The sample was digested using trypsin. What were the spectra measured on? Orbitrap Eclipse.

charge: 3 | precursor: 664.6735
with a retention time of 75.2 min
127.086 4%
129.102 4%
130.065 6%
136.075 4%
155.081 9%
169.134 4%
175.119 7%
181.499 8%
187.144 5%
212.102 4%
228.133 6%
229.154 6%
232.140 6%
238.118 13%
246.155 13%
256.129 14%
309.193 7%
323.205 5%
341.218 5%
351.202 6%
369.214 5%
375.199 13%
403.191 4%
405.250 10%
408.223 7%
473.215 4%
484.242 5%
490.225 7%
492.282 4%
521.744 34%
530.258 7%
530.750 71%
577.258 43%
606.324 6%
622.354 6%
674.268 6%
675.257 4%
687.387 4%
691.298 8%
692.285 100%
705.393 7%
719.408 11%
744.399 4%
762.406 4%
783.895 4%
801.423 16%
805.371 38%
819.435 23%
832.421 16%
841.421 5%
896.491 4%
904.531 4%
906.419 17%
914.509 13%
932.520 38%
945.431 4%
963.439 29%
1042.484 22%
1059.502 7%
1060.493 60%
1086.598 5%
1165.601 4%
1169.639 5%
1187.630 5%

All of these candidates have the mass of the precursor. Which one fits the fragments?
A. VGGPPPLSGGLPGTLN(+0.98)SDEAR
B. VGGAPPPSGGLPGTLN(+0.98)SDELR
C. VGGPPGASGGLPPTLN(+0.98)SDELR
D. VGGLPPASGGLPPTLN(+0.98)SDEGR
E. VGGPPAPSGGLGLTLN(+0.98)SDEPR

(A)
Count the b and y ions that match: 20 for A, 1 for B, 3 for C, 2 for D and 3 for E.

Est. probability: 99%
Peak assignments: 692.285 (y6), 530.750 (y10^2), 1060.493 (y10), 577.258 (y5), 932.520 (b11), 805.371 (y7), 521.744 (y10-H2O^2), 963.439 (y9), 819.435 (b10), 1042.484 (y10-H2O), 906.419 (y8), 801.423 (b10-H2O), 832.421 (y17-H2O^2), 256.129 (internal-PGT), 246.155 (y2), 238.118 (internal-PGT-H2O), 914.509 (b11-H2O), 375.199 (y3), 405.250 (internal-PPPL), 155.081 (internal-GP), 408.223 (b5), 705.393 (b8), 175.119 (y1), 490.225 (y4), 674.268 (y6-H2O), 228.133 (internal-GGL), 1169.639 (b14-H2O), 484.242 (internal-PGTLN(+0.98)), 369.214 (internal-LPGT), 841.421 (y17^2), 1187.630 (b14), 1086.598 (b13), 129.102 (a2), 675.257 (y6-NH3), 945.431 (y9-H2O), 783.895 (y16-H2O^2), 492.282 (internal-PPPLS), 127.086 (internal-GP-CO), 473.215 (y9-H2O^2), 762.406 (b9), 904.531 (a11), 403.191 (y7^2), 212.102 (internal-GGP), 687.387 (b8-H2O), 744.399 (b9-H2O)